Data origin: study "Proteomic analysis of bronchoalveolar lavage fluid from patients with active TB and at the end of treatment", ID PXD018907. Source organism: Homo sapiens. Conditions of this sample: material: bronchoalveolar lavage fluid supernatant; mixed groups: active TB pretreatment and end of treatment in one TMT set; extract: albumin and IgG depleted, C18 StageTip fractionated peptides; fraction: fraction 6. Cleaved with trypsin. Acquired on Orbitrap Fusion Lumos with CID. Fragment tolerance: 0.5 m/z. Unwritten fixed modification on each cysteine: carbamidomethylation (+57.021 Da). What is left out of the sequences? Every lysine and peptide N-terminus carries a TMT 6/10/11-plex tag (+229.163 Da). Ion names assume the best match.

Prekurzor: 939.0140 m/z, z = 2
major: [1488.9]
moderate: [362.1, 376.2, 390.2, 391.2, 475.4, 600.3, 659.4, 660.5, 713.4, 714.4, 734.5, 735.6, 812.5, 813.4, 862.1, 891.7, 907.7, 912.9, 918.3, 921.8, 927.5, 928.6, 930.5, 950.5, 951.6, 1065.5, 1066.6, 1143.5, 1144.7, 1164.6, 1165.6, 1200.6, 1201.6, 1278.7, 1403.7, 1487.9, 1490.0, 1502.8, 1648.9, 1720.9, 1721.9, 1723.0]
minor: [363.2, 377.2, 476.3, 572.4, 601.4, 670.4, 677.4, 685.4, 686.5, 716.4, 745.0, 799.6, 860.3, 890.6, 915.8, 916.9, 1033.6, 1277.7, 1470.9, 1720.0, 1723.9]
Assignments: y1 376.2 | y2 475.4 | y3 677.4 | y4 734.5 | y6 950.5 | y7 1065.5 | y8 1164.6 | y9 1277.7 | y11 1487.9 | b1 390.2 | b3 600.3 | b4 713.4 | b5 812.5 | b6 927.5 | b8 1143.5 | b9 1200.6 | y3-H2O 659.4 | y4-H2O 716.4 | a1 362.1 | a3 572.4 | a4 685.4 | y1+i 377.2 | b1+i 391.2 | b3+i 601.4 | y3-H2O+i 660.5
Best match: CPLLVDSEGW[Oxidation]VK (moderate, 75%)